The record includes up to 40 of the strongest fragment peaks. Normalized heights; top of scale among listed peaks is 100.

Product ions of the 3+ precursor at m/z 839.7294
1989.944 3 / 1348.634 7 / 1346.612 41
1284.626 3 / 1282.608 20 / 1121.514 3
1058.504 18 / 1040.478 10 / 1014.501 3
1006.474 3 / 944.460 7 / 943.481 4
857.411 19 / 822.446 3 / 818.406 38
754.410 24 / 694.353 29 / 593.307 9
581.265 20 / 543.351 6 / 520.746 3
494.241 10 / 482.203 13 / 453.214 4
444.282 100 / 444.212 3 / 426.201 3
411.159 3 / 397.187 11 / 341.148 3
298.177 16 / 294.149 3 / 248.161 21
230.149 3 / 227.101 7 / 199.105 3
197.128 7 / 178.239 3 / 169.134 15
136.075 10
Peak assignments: y2+ 294.149; y5+ 593.307; y7+ 818.406; y9+ 1006.474; y12+ 1346.612; b4+ 411.159; b5+ 482.203; b6+ 581.265; b7+ 694.353; b8+ 857.411; b10+ 1058.504; y2-CH4SO+ 230.149; y7-CH4SO+ 754.410; y12-CH4SO+ 1282.608; b10-H2O+ 1040.478; b10-H2O++ 520.746; int. PE 227.101; int. SIP 298.177; int. PEN 341.148; int. PQAE 426.201; Imm-Y 136.075
Peptide: GSHEAVLYNSIPENGMPQAEVM[Oxidation]K
Match probability: 0.99
Mods: oxidation on M22
Elemental formula: C107H169N29O37S2
Share of listed intensity explained: 58%
Bonds covered: 11 of 22
Taxon: Trichoplusia ni
Precursor neutral mass: 2516.166 Da
Order taken from the database: G1-E4, N9-S10, P12-N14, G15-M16, P17-Q18, A19-V21, M22-K23

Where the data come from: The study's record names Spodoptera frugiperda and Trichoplusia ni. Recorded for this sample: strain: High Five; material: cells; extract: tryptic peptides, high pH reversed-phase prefractionated; method: MaxQuant Andromeda peak list, HCD FTMS. The proteins were cleaved with trypsin. These are deconvoluted peaks, so an ion of higher charge, the precursor included, can appear at its 1+ m/z.